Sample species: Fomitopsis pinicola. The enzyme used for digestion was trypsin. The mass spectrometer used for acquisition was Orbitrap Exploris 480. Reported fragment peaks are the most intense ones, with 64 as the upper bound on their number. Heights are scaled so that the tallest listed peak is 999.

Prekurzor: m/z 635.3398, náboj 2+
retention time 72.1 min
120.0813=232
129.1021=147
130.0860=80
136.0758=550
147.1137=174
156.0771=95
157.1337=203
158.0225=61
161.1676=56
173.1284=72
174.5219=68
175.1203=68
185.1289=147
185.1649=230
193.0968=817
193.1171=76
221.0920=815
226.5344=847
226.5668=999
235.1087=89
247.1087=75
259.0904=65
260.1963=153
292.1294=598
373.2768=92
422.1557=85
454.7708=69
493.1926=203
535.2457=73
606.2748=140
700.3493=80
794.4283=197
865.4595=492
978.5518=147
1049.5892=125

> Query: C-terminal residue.
Lysine [K].

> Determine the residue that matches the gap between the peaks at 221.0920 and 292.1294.
The distance between the peaks is 71.0374, which fits the residue mass of alanine (A), 71.0371.

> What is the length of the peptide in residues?
11 residues.

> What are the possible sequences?
- GYALAYEEILK (confidence 0.99)

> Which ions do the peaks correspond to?
147.1137 -> y1 | 260.1963 -> y2 | 373.2768 -> y3 | 794.4283 -> y6 | 865.4595 -> y7 | 978.5518 -> y8 | 1049.5892 -> y9 | 221.0920 -> b2 | 292.1294 -> b3 | 129.1021 -> y1-18 | 130.0860 -> y1-17 | 193.0968 -> a2 | 157.1337 -> int AL-28 | 185.1289 -> int AL | 235.1087 -> int YA | 259.0904 -> int EE | 422.1557 -> int YEE | 493.1926 -> int AYEE | 136.0758 -> imm. Y

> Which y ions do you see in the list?
y1, y2, y3, y6, y7, y8 and y9.

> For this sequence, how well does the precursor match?
theoretical_mz=635.3399; error=-0.2 ppm.

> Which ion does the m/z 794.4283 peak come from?
m/z 794.4283 is identified as y6, representing the last 6 residues (YEEILK), charge 1+.